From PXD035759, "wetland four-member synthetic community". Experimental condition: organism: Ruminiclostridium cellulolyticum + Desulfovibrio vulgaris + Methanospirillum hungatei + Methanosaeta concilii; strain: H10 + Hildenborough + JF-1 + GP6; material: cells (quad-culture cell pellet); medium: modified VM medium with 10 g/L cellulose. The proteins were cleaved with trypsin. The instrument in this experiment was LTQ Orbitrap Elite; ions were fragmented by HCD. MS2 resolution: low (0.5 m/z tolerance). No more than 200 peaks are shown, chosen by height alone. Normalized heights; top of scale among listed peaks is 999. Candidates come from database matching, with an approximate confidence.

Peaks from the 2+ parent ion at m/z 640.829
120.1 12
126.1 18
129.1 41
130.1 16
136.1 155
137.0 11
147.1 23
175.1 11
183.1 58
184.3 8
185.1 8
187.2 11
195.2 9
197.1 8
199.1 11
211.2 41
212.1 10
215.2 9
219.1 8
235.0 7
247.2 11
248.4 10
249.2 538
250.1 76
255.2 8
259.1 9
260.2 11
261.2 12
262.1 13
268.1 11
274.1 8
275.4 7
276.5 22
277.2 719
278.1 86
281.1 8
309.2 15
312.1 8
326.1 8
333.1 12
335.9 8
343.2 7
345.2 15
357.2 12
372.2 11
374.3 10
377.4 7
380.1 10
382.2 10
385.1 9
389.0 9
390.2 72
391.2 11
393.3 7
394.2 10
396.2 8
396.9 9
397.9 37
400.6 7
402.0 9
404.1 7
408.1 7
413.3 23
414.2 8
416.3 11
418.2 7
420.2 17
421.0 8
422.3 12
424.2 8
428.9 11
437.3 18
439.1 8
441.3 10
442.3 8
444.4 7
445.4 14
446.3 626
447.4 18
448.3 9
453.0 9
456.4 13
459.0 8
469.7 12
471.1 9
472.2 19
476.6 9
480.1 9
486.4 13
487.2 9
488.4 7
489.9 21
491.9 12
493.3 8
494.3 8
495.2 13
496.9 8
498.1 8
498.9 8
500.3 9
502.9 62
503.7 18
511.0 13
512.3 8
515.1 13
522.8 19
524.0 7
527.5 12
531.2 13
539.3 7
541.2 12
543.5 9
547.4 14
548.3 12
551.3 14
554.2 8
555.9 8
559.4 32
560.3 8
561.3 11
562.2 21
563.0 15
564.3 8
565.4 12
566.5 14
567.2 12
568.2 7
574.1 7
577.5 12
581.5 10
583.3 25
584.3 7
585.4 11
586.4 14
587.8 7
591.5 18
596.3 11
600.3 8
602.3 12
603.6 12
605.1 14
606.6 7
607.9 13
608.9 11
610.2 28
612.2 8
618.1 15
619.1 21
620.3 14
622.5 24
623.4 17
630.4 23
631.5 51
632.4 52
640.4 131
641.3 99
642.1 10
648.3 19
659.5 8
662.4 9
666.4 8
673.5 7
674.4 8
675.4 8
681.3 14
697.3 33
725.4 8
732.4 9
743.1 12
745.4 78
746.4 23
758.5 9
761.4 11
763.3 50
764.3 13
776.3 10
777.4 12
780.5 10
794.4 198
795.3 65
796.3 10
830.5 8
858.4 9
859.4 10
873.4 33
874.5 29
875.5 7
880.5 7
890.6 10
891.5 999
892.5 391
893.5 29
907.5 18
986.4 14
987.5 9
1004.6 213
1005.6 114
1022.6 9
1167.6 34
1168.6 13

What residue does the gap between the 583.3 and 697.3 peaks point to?
The peaks are 114.0 apart, matching asparagine (N) with residue mass 114.0.

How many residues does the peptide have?
11 residues long.

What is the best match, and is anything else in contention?
IYLPPNYSADK [very strong]

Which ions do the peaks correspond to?
y1-18 at 129.1, Y immonium at 136.1, y1 at 147.1, a2 at 249.2, b2 at 277.2, b3 at 390.2, b3 isotope at 391.2, y7^2 at 397.9, y8^2 at 446.3, y9^2 at 502.9, y5 at 583.3, y5 isotope at 584.3, y6 at 697.3, y7 at 794.4, y7 isotope at 795.3, y8-18 at 873.4, y8 at 891.5, y8 isotope at 892.5, y9 at 1004.6, y9 isotope at 1005.6, y10 at 1167.6, y10 isotope at 1168.6

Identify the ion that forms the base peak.
That peak, m/z 891.5, is y8: the last 8 residues (PPNYSADK), charge 1+.